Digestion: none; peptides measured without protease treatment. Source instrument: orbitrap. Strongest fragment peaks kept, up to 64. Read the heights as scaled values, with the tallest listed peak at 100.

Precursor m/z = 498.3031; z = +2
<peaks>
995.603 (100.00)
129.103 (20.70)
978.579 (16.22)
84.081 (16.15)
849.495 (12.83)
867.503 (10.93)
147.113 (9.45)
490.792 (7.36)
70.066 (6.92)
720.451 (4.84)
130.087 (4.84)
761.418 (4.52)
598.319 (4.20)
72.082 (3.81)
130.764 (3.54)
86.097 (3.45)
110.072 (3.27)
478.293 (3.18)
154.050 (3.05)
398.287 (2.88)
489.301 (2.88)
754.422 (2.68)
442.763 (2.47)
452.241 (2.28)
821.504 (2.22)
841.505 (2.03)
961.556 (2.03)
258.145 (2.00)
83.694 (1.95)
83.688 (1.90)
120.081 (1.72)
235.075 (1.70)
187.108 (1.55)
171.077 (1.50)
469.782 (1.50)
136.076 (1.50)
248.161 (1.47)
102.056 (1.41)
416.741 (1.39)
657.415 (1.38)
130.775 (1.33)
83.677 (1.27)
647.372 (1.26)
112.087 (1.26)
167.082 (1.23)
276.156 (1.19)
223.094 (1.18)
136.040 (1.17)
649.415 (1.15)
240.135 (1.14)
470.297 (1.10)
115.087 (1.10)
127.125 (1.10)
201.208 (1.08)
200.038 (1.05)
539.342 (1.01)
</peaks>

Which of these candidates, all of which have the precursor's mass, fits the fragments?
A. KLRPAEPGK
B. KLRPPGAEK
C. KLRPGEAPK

B, namely KLRPPGAEK. Matched b and y fragment ions: 6 for A, 9 for B and 6 for C.

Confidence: confident
Peak labels:
m/z 995.603: parent
m/z 129.103: y1-H2O
m/z 84.081: imm. K-NH3
m/z 849.495: b8
m/z 867.503: y8
m/z 147.113: y1
m/z 70.066: imm. P
m/z 720.451: b7
m/z 130.087: y1-NH3
m/z 598.319: y6
m/z 86.097: imm. L/I
m/z 398.287: b3
m/z 489.301: parent-H2O^2
m/z 754.422: y7
m/z 821.504: a8
m/z 258.145: y2-H2O
m/z 102.056: imm. E
m/z 416.741: b8-NH3^2
m/z 112.087: imm. R-NH3
m/z 276.156: y2
m/z 649.415: b6